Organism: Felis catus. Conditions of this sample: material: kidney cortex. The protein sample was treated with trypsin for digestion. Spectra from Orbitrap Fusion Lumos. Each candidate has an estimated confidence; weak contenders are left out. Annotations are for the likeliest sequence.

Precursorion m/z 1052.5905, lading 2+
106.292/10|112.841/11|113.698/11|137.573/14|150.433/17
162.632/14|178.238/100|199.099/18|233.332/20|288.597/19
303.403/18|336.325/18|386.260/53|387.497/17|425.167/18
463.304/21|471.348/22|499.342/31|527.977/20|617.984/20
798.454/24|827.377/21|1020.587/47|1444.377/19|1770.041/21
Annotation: 463.304 (y2 +SK(+229.16)), 386.260 (b2 +(+229.16)-VG), 499.342 (b3 +I), 798.454 (b6 +PSD), 471.348 (a3), 1020.587 (precursor-CH4SO^2+)
Best hit: (+229.16)-VGIPSDPSASM(+15.99)GALISK(+229.16)
Conf.: 0.90
Could also be: none found
Chemical formula: C86[13C]8H160N20[15N]2O29S | Mass error: +0.6 ppm | Intensity explained: 33% | Cleavages seen: 4 of 16 | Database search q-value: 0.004 | Organism: Felis catus | Observed mass: 2103.166 Da | Order taken from the database: V1-G2, P4-D6, P7-I15, S16-K17